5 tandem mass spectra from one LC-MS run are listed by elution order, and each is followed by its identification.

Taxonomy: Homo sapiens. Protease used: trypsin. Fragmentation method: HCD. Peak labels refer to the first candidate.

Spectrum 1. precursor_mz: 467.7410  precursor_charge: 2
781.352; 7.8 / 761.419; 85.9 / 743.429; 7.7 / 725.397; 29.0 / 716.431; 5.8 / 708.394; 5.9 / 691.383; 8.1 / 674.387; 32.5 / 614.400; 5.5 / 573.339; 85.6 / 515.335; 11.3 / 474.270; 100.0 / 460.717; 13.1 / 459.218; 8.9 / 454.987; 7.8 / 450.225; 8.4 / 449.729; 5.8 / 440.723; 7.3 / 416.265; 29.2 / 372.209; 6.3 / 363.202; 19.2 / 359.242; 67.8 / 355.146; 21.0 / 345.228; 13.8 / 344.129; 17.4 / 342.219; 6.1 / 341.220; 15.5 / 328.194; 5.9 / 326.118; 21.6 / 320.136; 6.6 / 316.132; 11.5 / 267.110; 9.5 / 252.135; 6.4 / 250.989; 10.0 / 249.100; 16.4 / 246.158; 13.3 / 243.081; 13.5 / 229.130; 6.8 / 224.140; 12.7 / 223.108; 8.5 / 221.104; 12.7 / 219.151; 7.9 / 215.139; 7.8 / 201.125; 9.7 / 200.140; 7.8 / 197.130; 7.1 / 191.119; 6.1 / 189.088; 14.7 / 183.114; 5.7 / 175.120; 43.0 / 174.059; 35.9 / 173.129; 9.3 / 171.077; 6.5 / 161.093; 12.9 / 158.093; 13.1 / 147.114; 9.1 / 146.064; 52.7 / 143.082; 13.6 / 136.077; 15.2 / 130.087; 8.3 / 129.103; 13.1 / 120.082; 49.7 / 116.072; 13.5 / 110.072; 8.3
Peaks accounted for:
175.120	y1 +R
246.158	y2 +A
359.242	y3 +L
474.270	y4 +D
573.339	y5 +V
674.387	y6 +T
761.419	y7 +S
174.059	b1 +[Acetyl]-M
158.093	y1-NH3
229.130	y2-NH3
342.219	y3-NH3
372.209	y7-H2O^2+
243.081	b2-H2O
344.129	b3-H2O
146.064	a1
161.093	int. ST-CO
171.077	int. ST-H2O
173.129	int. TV-CO
183.114	int. TV-H2O
189.088	int. ST
201.125	int. TV
Best candidate: [Acetyl]-MSTVDLAR (confident, 99%)
Formula: C38H67N11O14S; Protein's organism: Homo sapiens; Observed mass: 933.467 Da; Order not shown by the fragments: none

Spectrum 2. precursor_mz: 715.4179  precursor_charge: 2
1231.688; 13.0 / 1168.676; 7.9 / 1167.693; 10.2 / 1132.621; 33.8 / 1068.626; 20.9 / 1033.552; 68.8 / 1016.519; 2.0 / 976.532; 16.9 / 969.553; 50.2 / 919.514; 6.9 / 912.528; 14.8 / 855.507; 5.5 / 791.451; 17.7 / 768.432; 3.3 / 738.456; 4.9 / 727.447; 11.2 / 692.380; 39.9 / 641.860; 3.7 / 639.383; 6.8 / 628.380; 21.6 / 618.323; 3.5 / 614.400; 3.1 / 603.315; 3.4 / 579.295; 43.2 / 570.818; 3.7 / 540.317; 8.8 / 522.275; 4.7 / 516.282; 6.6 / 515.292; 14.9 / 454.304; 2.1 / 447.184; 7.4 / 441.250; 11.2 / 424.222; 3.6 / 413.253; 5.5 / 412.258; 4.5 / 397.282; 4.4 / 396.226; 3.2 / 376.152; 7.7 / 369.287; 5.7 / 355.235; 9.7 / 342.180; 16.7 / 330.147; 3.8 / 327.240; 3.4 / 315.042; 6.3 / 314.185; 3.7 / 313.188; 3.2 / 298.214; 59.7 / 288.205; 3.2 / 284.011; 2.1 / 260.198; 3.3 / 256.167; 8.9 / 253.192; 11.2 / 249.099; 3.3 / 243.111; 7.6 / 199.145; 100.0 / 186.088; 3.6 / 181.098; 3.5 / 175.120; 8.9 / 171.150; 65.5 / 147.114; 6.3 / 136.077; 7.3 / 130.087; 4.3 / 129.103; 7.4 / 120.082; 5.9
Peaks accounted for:
175.120	y1 +R
288.205	y2 +L
522.275	y4 +SM[Oxidation]
579.295	y5 +G
692.380	y6 +I
791.451	y7 +V
396.226	y7^2+
919.514	y8 +Q
976.532	y9 +G
1033.552	y10 +G
1132.621	y11 +V
1231.688	y12 +V
199.145	b2 +VV
298.214	b3 +V
397.282	b4 +V
454.304	b5 +G
639.383	b7 +GQ
738.456	b8 +V
628.380	y6-CH4SO
727.447	y7-CH4SO
855.507	y8-CH4SO
912.528	y9-CH4SO
969.553	y10-CH4SO
1016.519	y10-NH3
1068.626	y11-CH4SO
1167.693	y12-CH4SO
171.150	a2
369.287	a4
186.088	int. GQ
243.111	int. GGQ
256.167	int. VVG
313.188	int. VVGG
342.180	int. VGGQ
355.235	int. VVVG
Best candidate: VVVVGGQVIGSM[Oxidation]LR (confident, 99%)
Formula: C62H112N18O18S; Protein's organism: Homo sapiens; Observed mass: 1428.821 Da; Order not shown by the fragments: S11-M12

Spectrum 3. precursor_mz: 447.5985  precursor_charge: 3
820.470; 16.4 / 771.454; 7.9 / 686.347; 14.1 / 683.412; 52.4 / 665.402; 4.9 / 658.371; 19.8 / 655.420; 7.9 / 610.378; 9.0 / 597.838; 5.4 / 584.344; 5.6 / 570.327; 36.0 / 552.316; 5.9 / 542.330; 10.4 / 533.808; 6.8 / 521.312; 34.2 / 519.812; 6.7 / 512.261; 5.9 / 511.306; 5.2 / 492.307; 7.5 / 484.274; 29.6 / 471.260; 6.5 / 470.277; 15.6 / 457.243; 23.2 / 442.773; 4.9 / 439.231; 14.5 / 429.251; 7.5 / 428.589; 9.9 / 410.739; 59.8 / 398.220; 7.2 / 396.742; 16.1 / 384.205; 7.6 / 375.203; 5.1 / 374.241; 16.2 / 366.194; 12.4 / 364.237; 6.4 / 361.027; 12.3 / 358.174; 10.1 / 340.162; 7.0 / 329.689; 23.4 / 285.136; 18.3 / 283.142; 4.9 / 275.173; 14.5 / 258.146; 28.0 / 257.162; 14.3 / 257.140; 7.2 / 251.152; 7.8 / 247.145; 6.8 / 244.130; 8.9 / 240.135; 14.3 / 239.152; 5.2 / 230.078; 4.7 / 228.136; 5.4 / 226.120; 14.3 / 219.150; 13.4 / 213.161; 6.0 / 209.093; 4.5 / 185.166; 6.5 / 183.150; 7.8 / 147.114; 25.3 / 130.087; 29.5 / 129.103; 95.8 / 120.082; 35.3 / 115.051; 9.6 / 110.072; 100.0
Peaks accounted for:
147.114	y1 +K
275.173	y2 +Q
374.241	y3 +V
521.312	y4 +F
658.371	y5 +H
329.689	y5^2+
771.454	y6 +L
442.773	y7^2+ +L
492.307	y8^2+ +V
428.589	y11^3+ +GDK
115.051	b2 +GG
230.078	b3 +D
358.174	b4 +K
457.243	b5 +V
570.327	b6 +L
683.412	b7 +L
820.470	b8 +H
410.739	b8^2+
484.274	b9^2+ +F
533.808	b10^2+ +V
597.838	b11^2+ +Q
129.103	y1-H2O
130.087	y1-NH3
257.162	y2-H2O
258.146	y2-NH3
340.162	b4-H2O
439.231	b5-H2O
552.316	b6-H2O
665.402	b7-H2O
429.251	a5
542.330	a6
655.420	a7
185.166	int. VL-CO
213.161	int. VL
219.150	int. FV-CO
228.136	int. VQ
244.130	int. DK
247.145	int. FV
251.152	int. LH
257.140	int. HF-CO
285.136	int. HF
364.237	int. LLH
375.203	int. FVQ
384.205	int. HFV
398.220	int. LHF
511.306	int. LLHF
512.261	int. HFVQ
110.072	H immonium
120.082	F immonium
Best candidate: GGDKVLLHFVQK (confident, 99%)
Formula: C62H101N17O16; Protein's organism: Homo sapiens; Observed mass: 1339.774 Da; Order not shown by the fragments: none

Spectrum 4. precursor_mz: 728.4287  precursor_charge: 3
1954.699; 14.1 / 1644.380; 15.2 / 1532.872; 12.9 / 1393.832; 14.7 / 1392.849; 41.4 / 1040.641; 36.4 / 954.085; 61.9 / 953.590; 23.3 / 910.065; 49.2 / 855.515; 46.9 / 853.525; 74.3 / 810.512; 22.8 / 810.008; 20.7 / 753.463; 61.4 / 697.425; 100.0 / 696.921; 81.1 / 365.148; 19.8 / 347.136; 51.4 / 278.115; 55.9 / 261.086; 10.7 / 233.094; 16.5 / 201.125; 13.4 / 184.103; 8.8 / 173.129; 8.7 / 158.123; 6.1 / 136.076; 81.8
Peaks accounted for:
855.515	y8
1040.641	y10 +GK
1392.849	y14
696.921	y14^2+
753.463	y15^2+ +L
810.008	y16^2+ +I
853.525	y17^2+ +S
910.065	y18^2+ +L
953.590	y19^2+ +S
278.115	b2 +YN
365.148	b3 +S
201.125	y2-NH3
261.086	b2-NH3
347.136	b3-H2O
136.076	Y immonium
697.425	y14^2+ iso1
810.512	y16^2+ iso1
Best candidate: YNSLSILPAALGKPVRDVAAK (fairly confident, 90%)
Formula: C99H167N27O28; Protein's organism: Homo sapiens; Observed mass: 2182.264 Da; Order not shown by the fragments: Y1-N2, P8-L11, G12-K13, P14-K21

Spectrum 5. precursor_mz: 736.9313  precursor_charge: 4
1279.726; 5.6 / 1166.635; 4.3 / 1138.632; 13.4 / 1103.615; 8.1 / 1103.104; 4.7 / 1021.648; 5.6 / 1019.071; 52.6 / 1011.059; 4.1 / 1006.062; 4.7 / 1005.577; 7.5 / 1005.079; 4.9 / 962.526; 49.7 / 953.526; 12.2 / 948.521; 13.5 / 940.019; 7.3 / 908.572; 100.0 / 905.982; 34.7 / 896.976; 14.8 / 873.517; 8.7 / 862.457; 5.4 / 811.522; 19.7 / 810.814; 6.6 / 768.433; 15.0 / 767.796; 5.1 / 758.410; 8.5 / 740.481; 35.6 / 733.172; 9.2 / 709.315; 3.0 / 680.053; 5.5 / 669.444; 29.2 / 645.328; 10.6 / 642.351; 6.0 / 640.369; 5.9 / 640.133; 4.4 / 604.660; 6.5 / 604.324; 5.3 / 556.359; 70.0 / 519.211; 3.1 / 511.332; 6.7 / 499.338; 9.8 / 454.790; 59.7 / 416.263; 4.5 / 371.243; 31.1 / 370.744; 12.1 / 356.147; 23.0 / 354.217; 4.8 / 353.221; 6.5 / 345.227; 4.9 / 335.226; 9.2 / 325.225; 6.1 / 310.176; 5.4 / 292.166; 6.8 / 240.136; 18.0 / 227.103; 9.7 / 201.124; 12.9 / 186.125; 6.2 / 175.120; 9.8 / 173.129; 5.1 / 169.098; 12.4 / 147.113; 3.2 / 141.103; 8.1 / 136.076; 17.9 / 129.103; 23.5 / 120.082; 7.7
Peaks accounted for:
175.120	y1 +R
371.243	y3 +PV
186.125	y3^2+
499.338	y4 +K
556.359	y5 +G
669.444	y6 +L
335.226	y6^2+
740.481	y7 +A
370.744	y7^2+
811.522	y8 +A
908.572	y9 +P
454.790	y9^2+
1021.648	y10 +L
511.332	y10^2+
640.133	y23^4+
645.328	b5
758.410	b6 +L
905.982	b15^2+
604.324	b15^3+
962.526	b16^2+ +I
1019.071	b17^2+ +L
1103.104	b19^2+ +PA
1138.632	b20^2+ +A
354.217	y3-NH3
896.976	b15-H2O^2+
953.526	b16-H2O^2+
141.103	int. PA-CO
169.098	int. PA
173.129	int. SL-CO
201.124	int. SL
240.136	int. PAA
292.166	int. YK
325.225	int. KPV
353.221	int. LPAA
120.082	F immonium
136.076	Y immonium
604.660	b15^3+ iso1
1103.615	b19^2+ iso1
Best candidate: [Gln->pyro-Glu]-QLYKELGFKRYNSLSILPAALGKPVR (confident, 99%)
Formula: C138H222N36O35; Protein's organism: Homo sapiens; Observed mass: 2943.696 Da; Order not shown by the fragments: Q1-Y3, K4-E5, G7-S15, P24-V25